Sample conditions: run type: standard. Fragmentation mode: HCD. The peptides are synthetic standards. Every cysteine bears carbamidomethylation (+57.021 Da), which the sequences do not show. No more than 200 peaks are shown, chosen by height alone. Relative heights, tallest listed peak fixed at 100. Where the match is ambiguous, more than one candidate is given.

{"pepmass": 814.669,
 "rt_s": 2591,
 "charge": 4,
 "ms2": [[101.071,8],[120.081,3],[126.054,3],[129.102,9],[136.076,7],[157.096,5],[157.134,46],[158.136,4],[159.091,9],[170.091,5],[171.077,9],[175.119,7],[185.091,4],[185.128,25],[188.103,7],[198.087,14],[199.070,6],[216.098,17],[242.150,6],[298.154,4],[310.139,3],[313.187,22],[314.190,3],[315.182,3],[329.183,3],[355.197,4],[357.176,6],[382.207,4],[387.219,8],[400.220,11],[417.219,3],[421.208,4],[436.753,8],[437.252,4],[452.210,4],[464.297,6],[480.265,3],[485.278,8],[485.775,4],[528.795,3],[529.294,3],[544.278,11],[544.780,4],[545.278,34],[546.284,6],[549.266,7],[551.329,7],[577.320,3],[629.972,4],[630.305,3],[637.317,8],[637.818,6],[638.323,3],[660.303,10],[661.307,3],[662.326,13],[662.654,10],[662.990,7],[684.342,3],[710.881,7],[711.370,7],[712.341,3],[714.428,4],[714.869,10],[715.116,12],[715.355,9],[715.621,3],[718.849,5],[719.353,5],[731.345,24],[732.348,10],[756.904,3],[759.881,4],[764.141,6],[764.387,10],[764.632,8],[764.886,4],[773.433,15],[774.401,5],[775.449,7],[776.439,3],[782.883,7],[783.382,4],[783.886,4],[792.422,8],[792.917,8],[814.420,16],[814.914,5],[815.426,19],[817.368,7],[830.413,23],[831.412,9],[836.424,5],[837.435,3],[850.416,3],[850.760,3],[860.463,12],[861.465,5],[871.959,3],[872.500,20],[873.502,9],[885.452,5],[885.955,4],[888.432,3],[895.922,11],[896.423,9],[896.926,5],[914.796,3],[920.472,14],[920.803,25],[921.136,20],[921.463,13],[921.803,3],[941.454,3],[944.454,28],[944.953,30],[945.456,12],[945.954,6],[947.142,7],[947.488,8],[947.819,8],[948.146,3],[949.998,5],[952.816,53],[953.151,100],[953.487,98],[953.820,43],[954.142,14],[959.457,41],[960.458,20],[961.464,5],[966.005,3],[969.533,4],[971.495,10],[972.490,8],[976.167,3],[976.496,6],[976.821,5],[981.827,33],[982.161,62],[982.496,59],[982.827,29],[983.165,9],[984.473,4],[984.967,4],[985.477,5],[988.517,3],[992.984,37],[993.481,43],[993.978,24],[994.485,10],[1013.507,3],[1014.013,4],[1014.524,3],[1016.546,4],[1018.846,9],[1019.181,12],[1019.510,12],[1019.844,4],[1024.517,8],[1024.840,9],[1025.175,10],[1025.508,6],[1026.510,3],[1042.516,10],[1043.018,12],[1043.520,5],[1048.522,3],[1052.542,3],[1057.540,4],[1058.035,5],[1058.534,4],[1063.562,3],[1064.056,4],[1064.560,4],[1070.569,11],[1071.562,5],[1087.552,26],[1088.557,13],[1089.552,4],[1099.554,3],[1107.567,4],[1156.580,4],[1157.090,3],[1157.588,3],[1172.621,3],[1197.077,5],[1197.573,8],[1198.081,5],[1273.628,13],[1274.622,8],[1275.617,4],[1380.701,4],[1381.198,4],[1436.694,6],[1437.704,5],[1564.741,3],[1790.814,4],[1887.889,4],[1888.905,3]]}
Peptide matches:
  ALQSPPLRPPDVPPPEQYWKEVADQNQR: high
Explained intensity: 72%; Observed mass: 3254.647 Da; Stretches of unproven order: A1-L2, P6-L7, P9-D11, P15-E16, N26-Q27
Fragment annotation: 175.119 -> y1; 417.219 -> y3; 545.278 -> y4; 660.303 -> y5; 731.345 -> y6; 830.413 -> y7; 959.457 -> y8; 1087.552 -> y9; 544.278 -> y9(2+); 1273.628 -> y10; 637.317 -> y10(2+); 1436.694 -> y11; 718.849 -> y11(2+); 1564.741 -> y12; 782.883 -> y12(2+); 1790.814 -> y14; 895.922 -> y14(2+); 1887.889 -> y15; 944.454 -> y15(2+); 629.972 -> y15(3+); 992.984 -> y16(2+); 662.326 -> y16(3+); 1042.516 -> y17(2+); 1197.077 -> y20(2+); 850.416 -> y21(3+); 920.472 -> y23(3+); 952.816 -> y24(3+); 981.827 -> y25(3+); 1024.517 -> y26(3+); 185.128 -> b2; 313.187 -> b3; 400.220 -> b4; 1172.621 -> b11; 947.142 -> b25(3+); 357.176 -> y6-18(2+); 941.454 -> y8-18; 984.473 -> y16-17(2+); 382.207 -> b4-18; 773.433 -> b15-17(2+); 157.134 -> a2; 157.096 -> int(SP-28); 185.091 -> int(SP); 188.103 -> int(QS-28); 198.087 -> int(QS-18); 216.098 -> int(QS); 242.150 -> int(LQ); 310.139 -> int(PPD); 315.182 -> int(WK); 329.183 -> int(LQS); 421.208 -> int(PPPE); 452.210 -> int(PPEQ); 464.297 -> int(PPLR); 549.266 -> int(PPPEQ); 101.071 -> Imm-Q; 136.076 -> Imm-Y; 159.091 -> Imm-W; 158.136 -> a2 isotope; 314.190 -> b3 isotope; 544.780 -> y9(2+) isotope; 546.284 -> y4 isotope; 630.305 -> y15(3+) isotope; 637.818 -> y10(2+) isotope; 638.323 -> y10(2+) 2nd isotope; 661.307 -> y5 isotope; 662.654 -> y16(3+) isotope; 662.990 -> y16(3+) 2nd isotope; 719.353 -> y11(2+) isotope; 732.348 -> y6 isotope; 783.382 -> y12(2+) isotope; 783.886 -> y12(2+) 2nd isotope; 831.412 -> y7 isotope; 896.423 -> y14(2+) isotope; 896.926 -> y14(2+) 2nd isotope; 920.803 -> y23(3+) isotope; 921.136 -> y23(3+) 2nd isotope; 921.463 -> y23(3+) 3rd isotope; 944.953 -> y15(2+) isotope; 945.456 -> y15(2+) 2nd isotope; 945.954 -> y15(2+) 3rd isotope; 953.151 -> y24(3+) isotope; 953.487 -> y24(3+) 2nd isotope; 953.820 -> y24(3+) 3rd isotope; 960.458 -> y8 isotope; 961.464 -> y8 2nd isotope; 982.161 -> y25(3+) isotope; 982.496 -> y25(3+) 2nd isotope; 982.827 -> y25(3+) 3rd isotope; 984.967 -> y16-17(2+) isotope; 985.477 -> y16-17(2+) 2nd isotope; 993.481 -> y16(2+) isotope; 993.978 -> y16(2+) 2nd isotope; 994.485 -> y16(2+) 3rd isotope; 1043.018 -> y17(2+) isotope; 1043.520 -> y17(2+) 2nd isotope; 1088.557 -> y9 isotope; 1089.552 -> y9 2nd isotope; 1197.573 -> y20(2+) isotope; 1198.081 -> y20(2+) 2nd isotope; 1274.622 -> y10 isotope; 1275.617 -> y10 2nd isotope; 1437.704 -> y11 isotope; 1888.905 -> y15 isotope